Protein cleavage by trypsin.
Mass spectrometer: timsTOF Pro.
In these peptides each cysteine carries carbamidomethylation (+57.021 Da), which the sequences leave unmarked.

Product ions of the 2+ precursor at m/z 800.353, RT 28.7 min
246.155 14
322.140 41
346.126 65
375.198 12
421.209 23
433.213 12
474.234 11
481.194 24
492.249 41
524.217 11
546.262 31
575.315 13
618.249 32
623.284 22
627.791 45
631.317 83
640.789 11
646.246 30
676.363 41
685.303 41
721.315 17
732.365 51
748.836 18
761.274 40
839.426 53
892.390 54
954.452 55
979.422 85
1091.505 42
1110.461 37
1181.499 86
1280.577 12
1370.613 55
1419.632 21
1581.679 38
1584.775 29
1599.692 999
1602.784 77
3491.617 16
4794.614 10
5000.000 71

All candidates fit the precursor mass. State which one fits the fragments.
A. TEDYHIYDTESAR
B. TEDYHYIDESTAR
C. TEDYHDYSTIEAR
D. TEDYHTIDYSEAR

The answer is TEDYHDYSTIEAR, option C.

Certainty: near certain
Interpreted peaks:
- 246.16: y_2
- 346.13: b_3
- 375.20: y_3
- 546.26: y_9²⁺
- 618.25: a_5
- 627.79: y_10²⁺
- 646.25: b_5
- 676.36: y_6
- 685.30: y_11²⁺
- 761.27: b_6
- 839.43: y_7
- 954.45: y_8
- 1091.51: y_9
- 1599.69: p